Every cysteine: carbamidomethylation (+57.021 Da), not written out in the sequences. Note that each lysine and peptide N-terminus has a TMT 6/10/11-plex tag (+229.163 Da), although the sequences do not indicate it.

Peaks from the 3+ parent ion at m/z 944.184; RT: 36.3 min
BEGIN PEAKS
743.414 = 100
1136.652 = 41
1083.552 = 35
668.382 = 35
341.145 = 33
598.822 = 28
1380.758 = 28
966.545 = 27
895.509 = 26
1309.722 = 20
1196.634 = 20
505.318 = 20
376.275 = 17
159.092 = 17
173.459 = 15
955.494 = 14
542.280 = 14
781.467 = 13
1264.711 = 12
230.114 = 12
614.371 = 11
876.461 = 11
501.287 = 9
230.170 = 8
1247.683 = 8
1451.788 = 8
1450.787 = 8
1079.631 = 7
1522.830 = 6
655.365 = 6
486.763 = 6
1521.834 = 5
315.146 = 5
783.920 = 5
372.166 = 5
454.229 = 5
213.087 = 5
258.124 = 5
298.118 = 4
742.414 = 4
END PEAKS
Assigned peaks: 376.28 is y1 +K, 505.32 is y2 +E, 668.38 is y3 +Y, 781.47 is y4 +L, 895.51 is y5 +N, 966.55 is y6 +A, 1079.63 is y7 +L, 1136.65 is y8 +G, 1264.71 is y9 +Q, 1450.79 is y10 +W, 1521.83 is y11 +A, 501.29 is b3 +AAE, 614.37 is b4 +L, 743.41 is b5 +E, 955.49 is b7 +PD, 1083.55 is b8 +Q, 1196.63 is b9 +L, 1309.72 is b10 +L, 1380.76 is b11 +A, 1247.68 is y9-NH3, 213.09 is internal-PD, 258.12 is internal-AW, 315.15 is internal-WQ, 341.15 is internal-PDQ, 372.17 is internal-WQG, 454.23 is internal-PDQL, 159.09 is imm W, 230.17 is tag ion, 1451.79 is y10 isotope, 1522.83 is y11 isotope
Ranked matches:
- AAELEPDQLLAWQGLANLYEK | 0.99
PTMs: only the fixed ones
Elemental formula: C124[13C]8H206N28[15N]2O38
Monoisotopic mass: 2829.5318 Da
Backbone bonds with an ion: 17 of 20
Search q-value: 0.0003
Measured neutral mass: 2829.530 Da
Order taken from the database: A1-E3, P6-D7

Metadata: Sample organism: Homo sapiens. Sample details: material: sperm from semen; clinical group: normal. Cleaved with trypsin. Mass spectrometer: Orbitrap Fusion. Fragmentation method: HCD.